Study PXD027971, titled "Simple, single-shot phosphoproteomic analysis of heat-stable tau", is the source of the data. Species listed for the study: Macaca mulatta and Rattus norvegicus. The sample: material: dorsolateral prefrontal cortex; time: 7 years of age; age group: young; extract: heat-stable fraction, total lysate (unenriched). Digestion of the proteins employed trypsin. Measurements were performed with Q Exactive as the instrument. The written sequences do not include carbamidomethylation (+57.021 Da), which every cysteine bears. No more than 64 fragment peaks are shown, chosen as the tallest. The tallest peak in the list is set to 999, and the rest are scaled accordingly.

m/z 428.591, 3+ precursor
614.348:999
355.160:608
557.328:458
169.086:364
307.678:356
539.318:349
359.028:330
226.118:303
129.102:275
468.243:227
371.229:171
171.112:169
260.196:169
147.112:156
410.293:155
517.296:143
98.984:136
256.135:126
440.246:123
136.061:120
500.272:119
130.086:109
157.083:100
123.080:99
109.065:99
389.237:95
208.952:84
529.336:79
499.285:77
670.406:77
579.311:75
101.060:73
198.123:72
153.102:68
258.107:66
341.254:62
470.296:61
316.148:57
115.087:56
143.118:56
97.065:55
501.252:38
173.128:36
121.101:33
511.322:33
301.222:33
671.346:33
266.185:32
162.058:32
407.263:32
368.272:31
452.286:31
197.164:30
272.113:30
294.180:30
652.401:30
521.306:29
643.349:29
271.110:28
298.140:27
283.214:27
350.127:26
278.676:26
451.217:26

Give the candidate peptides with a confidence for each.
KLVESLPQEIK
Estimated probability: 0.99
Other candidates: none close

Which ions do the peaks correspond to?
147.112 (y1) | 260.196 (y2) | 389.237 (y3) | 517.296 (y4) | 614.348 (y5) | 307.678 (y5 2+) | 341.254 (b3) | 470.296 (b4) | 557.328 (b5) | 670.406 (b6) | 129.102 (y1-H2O) | 130.086 (y1-NH3) | 371.229 (y3-H2O) | 499.285 (y4-H2O) | 500.272 (y4-NH3) | 452.286 (b4-H2O) | 539.318 (b5-H2O) | 652.401 (b6-H2O) | 529.336 (a5) | 198.123 (internal PQ-CO) | 226.118 (internal PQ) | 258.107 (internal QE) | 298.140 (internal VES-H2O) | 316.148 (internal VES) | 355.160 (internal PQE) | 468.243 (internal LPQE)

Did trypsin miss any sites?
Uncut after K1; total 1.

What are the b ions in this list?
b3, b4, b5 and b6.